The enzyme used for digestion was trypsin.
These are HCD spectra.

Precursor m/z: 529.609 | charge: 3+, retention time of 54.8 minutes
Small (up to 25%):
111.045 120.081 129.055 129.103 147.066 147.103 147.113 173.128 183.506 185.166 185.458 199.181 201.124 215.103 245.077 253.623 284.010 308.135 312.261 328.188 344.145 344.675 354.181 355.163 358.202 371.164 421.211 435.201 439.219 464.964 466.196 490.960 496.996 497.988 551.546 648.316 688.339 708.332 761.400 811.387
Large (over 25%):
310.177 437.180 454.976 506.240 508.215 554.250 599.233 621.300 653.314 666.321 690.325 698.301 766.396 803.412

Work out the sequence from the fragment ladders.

The precursor appears at m/z 529.609 with charge 3+; its neutral mass is 1585.805 Da.

y ions in order from the C-terminus, measured from water plus a proton (19.018):
y1 147.113: +128.095 = K
y2 310.177: +163.064 = Y
y3 439.219: +129.042 = E
y4 554.250: +115.031 = D
y5 653.314: +99.064 = V
y6 766.396: +113.082 = L/I
What is left from the last y ion to MH+: 820.42 = a stretch of undetermined residues

We read the b series from the N-terminus, starting from a proton (1.007):
b ion 308.135: +307.128 = a stretch of undetermined residues
b ion 437.180: +129.045 = E
b ion 508.215: +71.035 = A
b ion 621.300: +113.085 = L/I
b ion 708.332: +87.032 = S

Across the two ladders, b 708.332 to the complement of y 766.396: 113.09 = L/I

Partial sequence: (307.128 Da)EALSLLVDEYK. Mass does not tell L from I, so L stands for either.

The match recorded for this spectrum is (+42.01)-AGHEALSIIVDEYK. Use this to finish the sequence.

307.128 Da is (+42.01)-AGH, whose residues add up to 307.128.
Peptide mass: 1585.799 Da (calculated).

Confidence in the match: high, 99%
Annotation: y1 147.113 | y2 310.177 | y3 439.219 | y4 554.250 | y5 653.314 | y6 766.396 | b3 308.135 | b4 437.180 | b5 508.215 | b6 621.300 | b7 708.332 | y1-H2O 129.103 | y3-H2O 421.211 | b7-H2O 690.325 | b8-H2O 803.412 | internal-LS-CO 173.128 | internal-LS 201.124 | internal-VD 215.103 | internal-DE 245.077 | internal-IVD 328.188 | internal-VDE 344.145